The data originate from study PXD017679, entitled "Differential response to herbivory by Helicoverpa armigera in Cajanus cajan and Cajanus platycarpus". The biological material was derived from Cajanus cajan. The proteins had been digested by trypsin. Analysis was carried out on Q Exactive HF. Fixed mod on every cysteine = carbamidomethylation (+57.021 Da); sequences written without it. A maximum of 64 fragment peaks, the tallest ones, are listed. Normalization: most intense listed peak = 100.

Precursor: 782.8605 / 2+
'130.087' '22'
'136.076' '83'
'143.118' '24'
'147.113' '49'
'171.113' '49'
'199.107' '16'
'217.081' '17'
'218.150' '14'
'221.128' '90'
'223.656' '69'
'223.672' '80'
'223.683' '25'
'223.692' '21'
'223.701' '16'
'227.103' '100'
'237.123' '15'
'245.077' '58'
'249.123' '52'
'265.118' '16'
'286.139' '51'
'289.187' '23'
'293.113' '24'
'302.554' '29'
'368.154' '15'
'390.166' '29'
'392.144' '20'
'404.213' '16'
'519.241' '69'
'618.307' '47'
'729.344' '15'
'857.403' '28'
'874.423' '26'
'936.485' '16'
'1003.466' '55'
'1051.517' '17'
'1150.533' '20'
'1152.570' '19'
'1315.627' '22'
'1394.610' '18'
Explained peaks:
147.113 → y(1)
218.150 → y(2)
289.187 → y(3)
404.213 → y(4)
519.241 → y(5)
618.307 → y(6)
874.423 → y(8)
1003.466 → y(9)
1150.533 → y(10)
1394.610 → y(12)
171.113 → b(2)
286.139 → b(3)
130.087 → y(1)-NH3
729.344 → y(7)-NH3
857.403 → y(8)-NH3
143.118 → a(2)
392.144 → internal DEF
Proposed peptide: VADEFEQQVDDAAK, almost certain, 99%
PTMs: none; Chemical formula: C66H101N17O27; Calculated monoisotopic mass: 1563.7053 Da; Error: +0.7 ppm; Matched intensity: 40%; From protein: Alanine--tRNA ligase (KK1_022008, A0A151TMU2)